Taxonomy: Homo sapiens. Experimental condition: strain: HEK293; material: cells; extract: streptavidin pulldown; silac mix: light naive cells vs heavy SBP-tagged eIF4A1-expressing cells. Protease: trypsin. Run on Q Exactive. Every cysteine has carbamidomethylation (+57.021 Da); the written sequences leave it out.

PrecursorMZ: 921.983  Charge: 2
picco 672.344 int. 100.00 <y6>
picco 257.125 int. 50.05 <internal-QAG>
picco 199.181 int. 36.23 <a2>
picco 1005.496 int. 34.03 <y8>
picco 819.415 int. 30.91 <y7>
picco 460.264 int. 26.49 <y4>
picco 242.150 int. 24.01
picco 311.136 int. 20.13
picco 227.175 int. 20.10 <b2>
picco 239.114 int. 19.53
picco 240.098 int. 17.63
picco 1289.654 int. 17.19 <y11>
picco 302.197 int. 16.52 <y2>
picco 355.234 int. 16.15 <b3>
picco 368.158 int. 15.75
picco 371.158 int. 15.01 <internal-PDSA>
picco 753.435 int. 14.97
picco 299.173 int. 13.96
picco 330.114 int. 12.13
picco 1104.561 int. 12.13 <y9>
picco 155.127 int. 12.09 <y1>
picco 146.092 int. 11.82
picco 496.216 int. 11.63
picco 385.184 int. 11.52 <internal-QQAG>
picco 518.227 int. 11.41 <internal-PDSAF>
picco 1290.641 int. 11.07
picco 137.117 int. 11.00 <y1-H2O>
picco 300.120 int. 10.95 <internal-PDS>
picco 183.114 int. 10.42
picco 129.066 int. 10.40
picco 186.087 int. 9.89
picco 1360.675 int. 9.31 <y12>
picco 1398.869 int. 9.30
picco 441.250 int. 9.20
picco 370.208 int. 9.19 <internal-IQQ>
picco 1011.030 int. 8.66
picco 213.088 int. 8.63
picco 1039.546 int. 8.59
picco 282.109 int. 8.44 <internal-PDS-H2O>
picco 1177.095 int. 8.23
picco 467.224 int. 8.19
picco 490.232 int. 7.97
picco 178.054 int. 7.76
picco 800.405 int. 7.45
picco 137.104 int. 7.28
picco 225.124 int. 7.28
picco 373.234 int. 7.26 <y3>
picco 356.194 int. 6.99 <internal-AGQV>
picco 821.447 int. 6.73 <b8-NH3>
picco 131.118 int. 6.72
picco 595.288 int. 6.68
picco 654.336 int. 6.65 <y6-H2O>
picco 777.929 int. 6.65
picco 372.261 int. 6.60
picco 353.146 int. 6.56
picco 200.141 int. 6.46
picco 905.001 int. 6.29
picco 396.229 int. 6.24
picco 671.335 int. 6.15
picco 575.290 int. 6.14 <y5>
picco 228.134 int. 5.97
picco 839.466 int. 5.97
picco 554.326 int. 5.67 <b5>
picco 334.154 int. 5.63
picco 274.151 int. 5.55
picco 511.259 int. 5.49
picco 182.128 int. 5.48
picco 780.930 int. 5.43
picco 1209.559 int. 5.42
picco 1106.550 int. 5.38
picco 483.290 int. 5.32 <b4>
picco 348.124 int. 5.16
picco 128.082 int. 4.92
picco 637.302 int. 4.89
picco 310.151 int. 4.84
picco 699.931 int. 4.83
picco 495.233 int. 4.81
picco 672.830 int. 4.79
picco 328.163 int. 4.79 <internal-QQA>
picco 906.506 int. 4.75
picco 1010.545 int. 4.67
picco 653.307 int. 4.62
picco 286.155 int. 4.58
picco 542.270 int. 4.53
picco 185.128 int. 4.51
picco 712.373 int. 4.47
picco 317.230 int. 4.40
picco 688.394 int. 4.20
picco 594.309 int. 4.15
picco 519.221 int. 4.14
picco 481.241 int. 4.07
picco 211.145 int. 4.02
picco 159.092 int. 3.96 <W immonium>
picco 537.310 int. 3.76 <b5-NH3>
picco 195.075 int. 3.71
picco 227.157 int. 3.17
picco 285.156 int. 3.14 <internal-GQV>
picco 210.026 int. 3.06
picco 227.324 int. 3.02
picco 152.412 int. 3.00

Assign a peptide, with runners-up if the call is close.
IIQQAGQVWFPDSAFK(+8)
ID confidence: 0.99